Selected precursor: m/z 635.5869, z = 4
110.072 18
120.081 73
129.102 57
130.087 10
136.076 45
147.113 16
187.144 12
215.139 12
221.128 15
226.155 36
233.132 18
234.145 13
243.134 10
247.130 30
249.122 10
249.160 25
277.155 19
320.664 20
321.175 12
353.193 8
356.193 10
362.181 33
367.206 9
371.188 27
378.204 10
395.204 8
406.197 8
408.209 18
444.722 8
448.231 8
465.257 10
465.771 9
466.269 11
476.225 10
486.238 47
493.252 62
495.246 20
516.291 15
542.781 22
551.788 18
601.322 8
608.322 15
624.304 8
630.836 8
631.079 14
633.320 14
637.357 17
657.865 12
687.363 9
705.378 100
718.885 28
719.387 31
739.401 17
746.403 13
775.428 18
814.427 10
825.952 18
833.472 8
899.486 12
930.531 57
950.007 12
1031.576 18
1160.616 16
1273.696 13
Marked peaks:
m/z 147.113: y1
m/z 234.145: y2
m/z 321.175: y3
m/z 408.209: y4
m/z 608.322: y6
m/z 705.378: y7
m/z 353.193: y7++
m/z 833.472: y8
m/z 930.531: y9
m/z 465.771: y9++
m/z 1031.576: y10
m/z 516.291: y10++
m/z 1160.616: y11
m/z 1273.696: y12
m/z 637.357: y12++
m/z 718.885: y13++
m/z 775.428: y14++
m/z 825.952: y15++
m/z 899.486: y16++
m/z 950.007: y17++
m/z 129.102: y1-H2O
m/z 130.087: y1-NH3
m/z 687.363: y7-H2O
m/z 476.225: b5-H2O
m/z 631.079: precursor-H2O++++
m/z 187.144: int. TL-CO
m/z 215.139: int. TL
m/z 221.128: int. FT-CO
m/z 226.155: int. PK
m/z 243.134: int. LE
m/z 249.122: int. FT
m/z 249.160: int. LY-CO
m/z 277.155: int. LY
m/z 378.204: int. TLY
m/z 395.204: int. VTGH
m/z 406.197: int. YLE
m/z 110.072: H immonium
m/z 120.081: F immonium
m/z 136.076: Y immonium
m/z 719.387: y13++ isotope
Top candidate: (+42.01)-GVTGHFTFTLYLETPKPSISSSK (0.90)
PTMs: acetylation on the N-terminus | Calculated monoisotopic mass: 2538.3006 Da | Precursor mass error: +7.0 ppm | Cleavages seen: 16 of 22 | From protein: Pregnancy-specific beta-1-glycoprotein 8 (PSG8, Q9UQ74) | Order not shown by the fragments: G1-F6, S18-I19

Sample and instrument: The biological material was derived from Homo sapiens. Enzymatic digestion was performed using trypsin. Tandem mass spectra were obtained by HCD.